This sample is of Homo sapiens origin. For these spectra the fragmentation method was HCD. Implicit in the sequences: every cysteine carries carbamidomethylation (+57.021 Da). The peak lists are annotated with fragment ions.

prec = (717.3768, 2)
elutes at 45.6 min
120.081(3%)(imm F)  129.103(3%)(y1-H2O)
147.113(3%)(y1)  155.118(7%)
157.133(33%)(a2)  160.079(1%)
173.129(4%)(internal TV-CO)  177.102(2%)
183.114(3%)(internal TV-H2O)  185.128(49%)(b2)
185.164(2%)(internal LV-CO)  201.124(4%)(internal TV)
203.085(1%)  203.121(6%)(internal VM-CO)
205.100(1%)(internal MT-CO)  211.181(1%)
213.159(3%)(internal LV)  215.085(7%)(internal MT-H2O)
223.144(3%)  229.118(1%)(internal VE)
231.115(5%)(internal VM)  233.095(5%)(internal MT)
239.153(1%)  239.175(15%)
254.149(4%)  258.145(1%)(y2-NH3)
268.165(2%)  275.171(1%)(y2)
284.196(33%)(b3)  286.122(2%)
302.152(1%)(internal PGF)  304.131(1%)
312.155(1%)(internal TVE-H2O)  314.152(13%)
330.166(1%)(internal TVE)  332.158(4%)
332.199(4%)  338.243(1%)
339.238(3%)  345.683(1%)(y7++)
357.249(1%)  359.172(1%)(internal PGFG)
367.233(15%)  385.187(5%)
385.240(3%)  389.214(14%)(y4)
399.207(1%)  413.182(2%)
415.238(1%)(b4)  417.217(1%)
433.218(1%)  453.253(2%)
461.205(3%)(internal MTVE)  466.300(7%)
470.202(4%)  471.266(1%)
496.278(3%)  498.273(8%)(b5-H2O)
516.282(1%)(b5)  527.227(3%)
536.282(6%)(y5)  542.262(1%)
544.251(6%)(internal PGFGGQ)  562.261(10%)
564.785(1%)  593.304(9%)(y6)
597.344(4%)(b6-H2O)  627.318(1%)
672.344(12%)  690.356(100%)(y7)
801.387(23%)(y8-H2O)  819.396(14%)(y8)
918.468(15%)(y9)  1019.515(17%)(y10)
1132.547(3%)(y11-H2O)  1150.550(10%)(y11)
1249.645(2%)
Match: ALVMTVEPGFGGQK (confidence 99%)
Modified residues: none; Chemical formula: C64H104N16O19S; Calculated mass: 1432.7384 Da; Explained intensity: 74%; Bond coverage: 11 of 13; Source protein: Ribulose-phosphate 3-epimerase (RPE, Q96AT9); Protein's organism: Homo sapiens